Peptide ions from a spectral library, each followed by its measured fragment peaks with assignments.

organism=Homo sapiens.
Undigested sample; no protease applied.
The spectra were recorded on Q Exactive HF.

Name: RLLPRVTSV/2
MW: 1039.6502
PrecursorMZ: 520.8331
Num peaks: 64
72.082 12 imm. V
74.061 4 imm. T
83.690 3
83.697 3
84.045 3
84.082 3
86.097 19 imm. L/I
101.072 3
110.072 3
112.088 2 imm. R-NH3
118.087 4 y1
120.082 1
129.103 7
130.087 2
130.743 1
130.757 2
130.767 5
130.780 2
132.103 1
136.076 1
140.083 2
157.098 1
157.109 5
159.092 2
175.109 4
183.150 2
185.093 2
187.145 3
188.071 4
189.088 2
199.181 2
203.104 3
205.098 3
205.119 7 y2
209.554 1
211.145 2
219.135 1
225.172 2
237.136 1
276.136 1
298.178 4
299.063 2
301.061 2
383.278 5 b3
413.195 3
464.789 2
512.821 1
523.088 1
541.291 1
612.326 4
619.405 5 b5-NH3
658.391 7 y6
690.479 2
718.474 5 b6-NH3
725.413 5
771.473 5 y7
801.514 1
819.522 4 b7-NH3
838.494 2
884.557 8 y8
941.592 18
981.610 7
1023.632 5
1040.661 100 parent
ID confidence: 0.99